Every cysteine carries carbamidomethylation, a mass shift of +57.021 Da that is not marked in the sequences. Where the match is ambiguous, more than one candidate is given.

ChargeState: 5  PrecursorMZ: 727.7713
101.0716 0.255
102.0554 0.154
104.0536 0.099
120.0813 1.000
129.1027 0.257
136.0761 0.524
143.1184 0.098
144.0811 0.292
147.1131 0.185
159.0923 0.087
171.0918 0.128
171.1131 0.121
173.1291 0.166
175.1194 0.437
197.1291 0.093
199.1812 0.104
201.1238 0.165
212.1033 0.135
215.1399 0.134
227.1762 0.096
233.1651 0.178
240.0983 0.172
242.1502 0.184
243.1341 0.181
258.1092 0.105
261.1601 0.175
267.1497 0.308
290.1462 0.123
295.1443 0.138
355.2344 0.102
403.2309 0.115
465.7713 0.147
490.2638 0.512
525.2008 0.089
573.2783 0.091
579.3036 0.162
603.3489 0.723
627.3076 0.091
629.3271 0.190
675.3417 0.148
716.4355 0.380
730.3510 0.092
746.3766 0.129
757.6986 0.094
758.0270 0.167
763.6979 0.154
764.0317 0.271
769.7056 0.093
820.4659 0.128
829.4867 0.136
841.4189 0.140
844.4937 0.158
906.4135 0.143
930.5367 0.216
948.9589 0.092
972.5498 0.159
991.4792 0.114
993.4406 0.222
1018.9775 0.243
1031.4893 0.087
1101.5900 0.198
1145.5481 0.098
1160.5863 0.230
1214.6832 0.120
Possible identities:
  QHLQDYEKDKEN(deam)SVLSYQTILEQQILSIDR | 0.35
  QHLQ(deam)DYEKDKENSVLSYQTILEQQILSIDR | 0.25
  QHLQDYEKDKENSVLSYQ(deam)TILEQQILSIDR | 0.20
The peaks do not settle the modification site.
Protein match: Protein phosphatase 1L (PPM1L, Q5SGD2); Location: 149-178; Species: Homo sapiens; Neutral mass: 3633.820 Da
Annotated peaks under the best match:
101.0716	a_1
102.0554	immonium E
136.0761	immonium Y
175.1194	y_1
290.1462	y_2
355.2344	int QIL
403.2309	y_3
490.2638	y_4
603.3489	y_5
716.4355	y_6
844.4937	y_7
972.5498	y_8
1031.4893	b_17-NH3^2
1101.5900	y_9
1145.5481	b_19-H2O^2
1214.6832	y_10

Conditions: Sample species: Homo sapiens. Recorded for this sample: material: bladder tissue; method: LC-MS/MS, Q Exactive HF. The peptides result from digestion with trypsin. Fragmentation: HCD.